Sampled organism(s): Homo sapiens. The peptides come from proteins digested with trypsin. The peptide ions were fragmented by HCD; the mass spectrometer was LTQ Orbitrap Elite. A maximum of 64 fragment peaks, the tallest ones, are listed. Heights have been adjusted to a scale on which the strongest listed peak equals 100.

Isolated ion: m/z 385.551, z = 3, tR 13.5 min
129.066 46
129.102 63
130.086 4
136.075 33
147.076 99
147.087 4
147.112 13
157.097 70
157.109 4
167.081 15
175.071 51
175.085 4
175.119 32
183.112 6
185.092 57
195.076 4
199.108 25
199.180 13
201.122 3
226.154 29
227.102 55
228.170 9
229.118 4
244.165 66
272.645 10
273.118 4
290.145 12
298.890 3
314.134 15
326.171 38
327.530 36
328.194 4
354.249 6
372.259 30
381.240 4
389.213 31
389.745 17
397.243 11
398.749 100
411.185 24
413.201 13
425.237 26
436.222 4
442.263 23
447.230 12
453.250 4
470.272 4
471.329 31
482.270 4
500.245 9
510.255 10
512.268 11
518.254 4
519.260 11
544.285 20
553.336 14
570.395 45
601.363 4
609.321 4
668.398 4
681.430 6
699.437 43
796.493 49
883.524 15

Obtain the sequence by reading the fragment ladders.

The precursor appears at m/z 385.551 with charge 3+; its neutral mass is 1153.631 Da.

We read the y series from the C-terminus, starting from water plus a proton (19.018):
y1 147.112: +128.094 = K
y2 244.165: +97.053 = P
y3 372.259: +128.094 = K
y4 471.329: +99.070 = V
y5 570.395: +99.066 = V
y6 699.437: +129.042 = E
y7 796.493: +97.056 = P
y8 883.524: +87.031 = S
From the end of the y ladder to the whole peptide (MH+): 271.11 = a gap consistent with D + R

So far the sequence reads {271.11}SPEVVKPK, with masses in place of the unread parts.

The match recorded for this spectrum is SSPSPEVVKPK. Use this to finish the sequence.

Gap 271.11 -> SSP (271.117)
The peptide's calculated mass is 1153.634 Da.

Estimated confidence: secure, 99%
Explained peaks: y7^2+ = 398.75, a2 = 147.08, int(SP-CO) = 157.10, y2 = 244.17, y1-H2O = 129.10, int(SP) = 185.09, int(PE) = 227.10, b2 = 175.07, y7 = 796.49, y5 = 570.40, y6 = 699.44, int(PEV) = 326.17, y9^3+ = 327.53, y4 = 471.33, y3 = 372.26, y2-H2O = 226.15, int(PEVV) = 425.24, int(PE-CO) = 199.11, int(PSPE) = 411.19, y8^2+ = 442.26, y7-H2O^2+ = 389.75, int(SP-H2O) = 167.08, y8 = 883.52, int(SPE) = 314.13, int(PEVVK) = 553.34, y1 = 147.11, int(SPEV) = 413.20, int(PSPEV) = 510.26, int(VK) = 228.17, y6-H2O = 681.43, y3-H2O = 354.25, int(EV) = 229.12, y1-NH3 = 130.09, int(PSPEVV) = 609.32, int(EV-CO) = 201.12